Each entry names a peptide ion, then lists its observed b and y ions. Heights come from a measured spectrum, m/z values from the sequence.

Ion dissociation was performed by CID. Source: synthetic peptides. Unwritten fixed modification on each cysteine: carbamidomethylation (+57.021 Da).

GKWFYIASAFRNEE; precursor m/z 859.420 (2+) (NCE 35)
277.10  20 = y2
372.20  80 = b3
391.15  20 = y3
462.21  20 = y8^2
512.77  10 = b9^2
519.27  130 = b4
547.25  200 = y4
600.29  10 = y10^2
664.35  70 = b11^2
673.82  10 = y11^2
682.33  200 = b5
694.32  420 = y5
721.37  90 = b12^2
765.35  240 = y6
766.86  120 = y12^2
785.89  999 = b13^2
795.42  440 = b6
830.91  80 = y13^2
852.38  300 = y7
866.46  90 = b7
923.42  829 = y8
953.49  140 = b8
1024.53  190 = b9
1036.51  500 = y9
1171.59  130 = b10
1199.57  430 = y10
1327.69  100 = b11
1346.64  240 = y11
1441.74  30 = b12
1532.72  180 = y12
1570.78  20 = b13

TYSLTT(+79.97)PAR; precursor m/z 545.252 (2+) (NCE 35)
175.12  30 = y1
246.16  130 = y2
265.12  340 = b2
343.21  230 = y3
352.15  80 = b3
413.20  80 = y7^2
465.23  50 = b4
494.73  60 = y8^2
524.22  50 = y4
625.27  140 = y5
738.35  70 = y6
747.30  20 = b6
825.39  999 = y7
915.39  10 = b8

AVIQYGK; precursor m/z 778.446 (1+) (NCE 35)
284.20  100 = b3
367.20  999 = y3
412.26  230 = b4
495.26  480 = y4
575.32  559 = b5
608.34  829 = y5
632.34  160 = b6
707.41  60 = y6

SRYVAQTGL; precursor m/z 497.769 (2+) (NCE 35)
189.12  100 = y2
244.14  30 = b2
290.17  240 = y3
403.71  40 = b7^2
407.20  20 = b3
418.23  160 = y4
432.22  240 = b8^2
489.27  999 = y5
506.27  190 = b4
577.31  150 = b5
588.34  10 = y6
705.37  430 = b6
751.40  40 = y7
806.42  220 = b7
863.44  100 = b8

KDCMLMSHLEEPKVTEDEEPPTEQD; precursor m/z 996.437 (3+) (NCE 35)
589.25  20 = y5
623.27  10 = b10^2
686.30  470 = y6
687.80  30 = b11^2
779.32  30 = b6
800.37  40 = b13^2
807.36  30 = y14^2
815.34  10 = y7
849.90  30 = b14^2
866.36  50 = b7
871.88  20 = y15^2
900.43  30 = b15^2
936.41  30 = y16^2
944.38  20 = y8
964.95  110 = b16^2
1003.42  10 = b8
1022.46  60 = b17^2
1086.98  70 = b18^2
1116.50  10 = b9
1151.51  999 = b19^2
1200.03  40 = b20^2
1245.54  20 = b10
1299.08  60 = b22^2
1363.60  180 = b23^2
1372.59  10 = y23^2
1374.59  50 = b11
1430.10  30 = y24^2
1613.72  10 = y14

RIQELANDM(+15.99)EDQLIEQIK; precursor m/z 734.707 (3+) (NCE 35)
260.20  20 = y2
388.26  40 = y3
398.25  20 = b3
517.30  310 = y4
527.29  20 = b4
544.26  20 = b9^2
608.78  50 = b10^2
630.38  170 = y5
631.82  70 = y10^2
640.38  80 = b5
666.30  60 = b11^2
689.33  40 = y11^2
711.41  70 = b6
743.47  80 = y6
746.35  30 = y12^2
781.87  30 = y13^2
786.87  340 = b13^2
825.46  50 = b7
838.41  10 = y14^2
843.41  400 = b14^2
871.52  40 = y7
902.94  10 = y15^2
907.93  140 = b15^2
940.48  20 = b8
971.96  190 = b16^2
986.55  50 = y8
1028.50  999 = b17^2
1087.52  10 = b9
1115.59  30 = y9
1331.59  10 = b11

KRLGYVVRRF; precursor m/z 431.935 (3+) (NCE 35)
486.81  375 = b8^2
505.30  999 = y8^2